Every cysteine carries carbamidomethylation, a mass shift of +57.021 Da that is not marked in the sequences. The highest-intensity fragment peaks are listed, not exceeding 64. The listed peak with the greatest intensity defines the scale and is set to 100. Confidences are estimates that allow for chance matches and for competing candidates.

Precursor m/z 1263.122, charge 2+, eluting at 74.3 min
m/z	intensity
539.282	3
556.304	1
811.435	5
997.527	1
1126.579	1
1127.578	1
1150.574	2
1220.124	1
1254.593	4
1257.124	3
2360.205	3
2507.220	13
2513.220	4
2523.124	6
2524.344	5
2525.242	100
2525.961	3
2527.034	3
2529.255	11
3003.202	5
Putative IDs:
  QVSQLDSQSAQNIESVGTLYVMK (60%)
Assignments: 539.282 b5-NH3, 556.304 b5, 811.435 y7, 997.527 y9, 1126.579 y10, 1127.578 y10 iso1, 2525.242 precursor

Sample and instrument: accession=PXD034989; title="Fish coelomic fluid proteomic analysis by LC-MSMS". For digestion, trypsin was used. Tandem mass spectra were obtained on timsTOF Pro.